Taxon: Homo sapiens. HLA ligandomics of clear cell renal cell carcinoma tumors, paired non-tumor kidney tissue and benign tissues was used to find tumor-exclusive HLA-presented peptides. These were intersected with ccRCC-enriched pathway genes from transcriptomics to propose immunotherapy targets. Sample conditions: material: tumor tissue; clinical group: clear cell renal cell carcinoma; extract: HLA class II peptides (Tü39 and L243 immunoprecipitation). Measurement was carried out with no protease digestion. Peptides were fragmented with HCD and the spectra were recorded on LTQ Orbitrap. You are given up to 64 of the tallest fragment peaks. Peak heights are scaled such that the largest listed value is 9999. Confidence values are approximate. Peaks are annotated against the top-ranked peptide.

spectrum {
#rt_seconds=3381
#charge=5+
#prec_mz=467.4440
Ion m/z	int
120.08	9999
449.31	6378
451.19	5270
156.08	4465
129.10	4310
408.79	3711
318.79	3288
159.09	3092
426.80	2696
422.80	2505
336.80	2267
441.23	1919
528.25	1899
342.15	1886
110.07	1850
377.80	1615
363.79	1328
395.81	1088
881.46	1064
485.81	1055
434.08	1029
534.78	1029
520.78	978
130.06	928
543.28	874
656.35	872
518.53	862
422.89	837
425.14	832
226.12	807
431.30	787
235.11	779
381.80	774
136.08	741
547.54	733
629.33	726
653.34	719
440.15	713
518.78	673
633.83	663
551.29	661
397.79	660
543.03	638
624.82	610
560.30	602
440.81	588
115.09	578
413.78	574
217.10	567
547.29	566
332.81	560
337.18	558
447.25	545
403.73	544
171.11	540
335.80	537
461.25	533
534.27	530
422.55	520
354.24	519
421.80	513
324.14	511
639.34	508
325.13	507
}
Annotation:
Imm-H	110.07
Imm-F	120.08
y1	156.08
Imm-W	159.09
a2	235.11
y2-H2O	324.14
y2	342.15
y10+++	422.55
b11+++	422.89
y4	528.25
y8++	534.27
b9++	534.78
b11-H2O++	624.82
y15+++	629.33
b11++	633.83
y5	656.35
y7	881.46
Ranked matches:
1. FDGKDVLRHPTWPQKSVWH [99%]
Modified residues: none
Calculated mass: 2332.1865 Da
Explained intensity: 34%
Bond coverage: 8 of 18
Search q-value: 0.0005
Species: Homo sapiens
Neutral mass: 2332.184 Da
Stretches of unproven order: F1-K4, D5-H9, P10-T11, P13-Q14, S16-V17